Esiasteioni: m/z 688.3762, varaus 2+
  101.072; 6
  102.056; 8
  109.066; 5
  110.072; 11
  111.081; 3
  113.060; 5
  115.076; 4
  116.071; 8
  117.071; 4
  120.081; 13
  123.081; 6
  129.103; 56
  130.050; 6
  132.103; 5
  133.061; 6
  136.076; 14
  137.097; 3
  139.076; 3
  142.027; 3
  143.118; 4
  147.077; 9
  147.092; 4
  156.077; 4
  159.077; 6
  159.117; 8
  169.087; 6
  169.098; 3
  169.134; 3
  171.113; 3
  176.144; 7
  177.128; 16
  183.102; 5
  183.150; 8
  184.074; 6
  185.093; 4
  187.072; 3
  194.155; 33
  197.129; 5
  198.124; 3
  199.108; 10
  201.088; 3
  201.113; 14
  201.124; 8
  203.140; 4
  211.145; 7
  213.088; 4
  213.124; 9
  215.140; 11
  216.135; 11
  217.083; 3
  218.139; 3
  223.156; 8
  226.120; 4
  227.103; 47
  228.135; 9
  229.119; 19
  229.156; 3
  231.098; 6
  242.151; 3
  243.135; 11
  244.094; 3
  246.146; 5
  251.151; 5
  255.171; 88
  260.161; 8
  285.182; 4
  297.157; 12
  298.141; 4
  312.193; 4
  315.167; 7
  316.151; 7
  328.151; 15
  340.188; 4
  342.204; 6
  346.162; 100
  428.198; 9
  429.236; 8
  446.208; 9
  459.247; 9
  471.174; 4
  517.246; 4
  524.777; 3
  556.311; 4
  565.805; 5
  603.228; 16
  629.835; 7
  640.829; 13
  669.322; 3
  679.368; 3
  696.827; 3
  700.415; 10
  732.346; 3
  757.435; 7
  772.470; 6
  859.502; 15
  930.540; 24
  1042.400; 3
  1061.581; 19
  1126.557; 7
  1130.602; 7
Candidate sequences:
- (+42.01)-GSKMASATRVVQV | almost certain
Formula: C57H102N18O19S
Cleavages seen: 7 of 12
Measured neutral mass: 1374.738 Da
Residues the ladder does not order: G1-S2, A7-V11
Identified fragments:
  101.072 immonium Q
  159.077 a2
  187.072 b2
  228.135 y2-H2O
  229.119 y2-NH3
  246.146 y2
  297.157 b3-H2O
  298.141 b3-NH3
  315.167 b3
  428.198 b4-H2O
  446.208 b4
  517.246 b5
  565.805 b11^2
  629.835 b12^2
  679.368 precursor-H2O^2
  772.470 y7
  859.502 y8
  930.540 y9
  1061.581 y10
  1130.602 b11

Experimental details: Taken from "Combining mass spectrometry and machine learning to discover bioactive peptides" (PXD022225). Material from Mus musculus was analysed. Sample conditions: material: brain; strain: C57BL/KS; genotype: Lepr db/+; health: lean control; time: age 15 weeks. Data were acquired on peptides that had not been treated with a protease. Fragmentation: HCD.